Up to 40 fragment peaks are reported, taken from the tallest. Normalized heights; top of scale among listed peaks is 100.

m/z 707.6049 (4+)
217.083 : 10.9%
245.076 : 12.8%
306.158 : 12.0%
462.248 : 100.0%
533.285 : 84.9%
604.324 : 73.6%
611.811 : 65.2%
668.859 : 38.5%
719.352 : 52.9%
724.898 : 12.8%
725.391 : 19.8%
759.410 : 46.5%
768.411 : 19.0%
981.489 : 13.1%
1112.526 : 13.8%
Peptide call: KHEYATLEHLLLSLTDDEDAAGVMR (0.90)
PTMs: none; Chemical formula: C122H195N33O42S; Matched intensity: 90%; Bond coverage: 8 of 24; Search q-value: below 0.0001; Protein match: ATP-dependent clp protease ATP-binding subunit ClpA (clpA, A0A0H3C9D6); Protein positions: 23-47; Taxon: Caulobacter vibrioides
Matched peaks: 306.158 -> y2, 462.248 -> y4, 533.285 -> y5, 604.324 -> y6, 719.352 -> y7, 611.811 -> b10^2, 724.898 -> b12^2, 768.411 -> b13^2, 1112.526 -> b19^2, 759.410 -> b13-H2O^2, 981.489 -> b17-H2O^2, 217.083 -> int TD, 245.076 -> int DE

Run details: Organism: Caulobacter vibrioides. Experimental condition: strain: NA1000 derivative; material: cells; extract: anti-FLAG co-immunoprecipitation after formaldehyde crosslinking. Enzyme used for proteolysis: trypsin. Precursors were fragmented using HCD; instrument: Q Exactive Plus.